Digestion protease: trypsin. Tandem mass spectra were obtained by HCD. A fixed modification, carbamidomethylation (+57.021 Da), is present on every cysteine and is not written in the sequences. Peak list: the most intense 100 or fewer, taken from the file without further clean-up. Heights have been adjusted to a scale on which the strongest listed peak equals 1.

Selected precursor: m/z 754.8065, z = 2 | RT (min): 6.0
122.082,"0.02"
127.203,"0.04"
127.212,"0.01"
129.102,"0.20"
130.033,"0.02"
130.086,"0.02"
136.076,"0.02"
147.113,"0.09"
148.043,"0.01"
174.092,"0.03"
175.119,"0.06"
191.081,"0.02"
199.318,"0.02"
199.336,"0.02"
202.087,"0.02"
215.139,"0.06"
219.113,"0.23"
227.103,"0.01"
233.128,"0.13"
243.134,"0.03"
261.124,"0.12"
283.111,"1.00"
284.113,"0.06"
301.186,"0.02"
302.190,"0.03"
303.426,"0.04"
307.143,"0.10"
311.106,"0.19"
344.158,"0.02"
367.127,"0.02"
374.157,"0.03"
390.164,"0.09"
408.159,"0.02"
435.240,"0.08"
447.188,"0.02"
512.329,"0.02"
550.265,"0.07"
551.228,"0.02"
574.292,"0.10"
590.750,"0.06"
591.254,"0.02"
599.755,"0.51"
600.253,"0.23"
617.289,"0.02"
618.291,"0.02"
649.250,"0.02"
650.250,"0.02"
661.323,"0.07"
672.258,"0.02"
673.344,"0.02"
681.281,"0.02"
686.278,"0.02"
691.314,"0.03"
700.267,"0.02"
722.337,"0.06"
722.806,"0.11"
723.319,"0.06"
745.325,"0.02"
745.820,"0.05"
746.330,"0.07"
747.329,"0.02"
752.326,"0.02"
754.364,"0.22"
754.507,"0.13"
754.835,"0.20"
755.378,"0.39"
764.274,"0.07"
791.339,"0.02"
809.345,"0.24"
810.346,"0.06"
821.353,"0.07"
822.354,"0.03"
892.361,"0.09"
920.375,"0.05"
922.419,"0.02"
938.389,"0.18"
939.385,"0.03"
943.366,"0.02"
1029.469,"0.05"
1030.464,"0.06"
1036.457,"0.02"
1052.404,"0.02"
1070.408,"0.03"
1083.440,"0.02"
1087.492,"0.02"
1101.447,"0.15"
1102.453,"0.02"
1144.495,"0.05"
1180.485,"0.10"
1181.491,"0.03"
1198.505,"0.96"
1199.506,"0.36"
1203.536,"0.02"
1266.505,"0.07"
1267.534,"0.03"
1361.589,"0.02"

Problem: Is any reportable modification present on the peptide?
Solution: Yes, it is modified: oxidation on M1.

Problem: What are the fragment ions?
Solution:
  147.11 y1
  307.14 y2
  435.24 y3
  550.27 y4
  752.33 y6
  809.35 y7
  938.39 y8
  1101.45 y9
  551.23 y9^2+
  1198.51 y10
  599.76 y10^2+
  681.28 y11^2+
  311.11 b2
  408.16 b3
  700.27 b5
  129.10 y1-H2O
  130.09 y1-NH3
  791.34 y7-H2O
  920.38 y8-H2O
  1083.44 y9-H2O
  1180.49 y10-H2O
  590.75 y10-H2O^2+
  344.16 b3-CH4SO
  283.11 a2
  722.81 precursor-CH4SO^2+
  233.13 internal YP-CO
  261.12 internal YP
  390.16 internal PYE
  447.19 internal PYEG
  649.25 internal PYEGSD
  136.08 Imm-Y
  284.11 a2 iso1
  591.25 y10-H2O^2+ iso1
  600.25 y10^2+ iso1
  650.25 internal PYEGSD iso1
  810.35 y7 iso1
  939.39 y8 iso1
  1102.45 y9 iso1
  1181.49 y10-H2O iso1
  1199.51 y10 iso1

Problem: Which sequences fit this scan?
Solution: M(+15.99)YPYEGSDDKCK
Assignment confidence: 99%

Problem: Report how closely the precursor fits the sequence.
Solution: Referenced to the computed m/z of 754.8052, the error is +1.7 ppm.

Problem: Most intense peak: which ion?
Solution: m/z 283.111 represents a2, namely the first 2 residues (MY), charge 1+, minus CO.

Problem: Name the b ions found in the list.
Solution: b2, b3 and b5.

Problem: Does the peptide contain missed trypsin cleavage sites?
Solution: n = 1; after K10.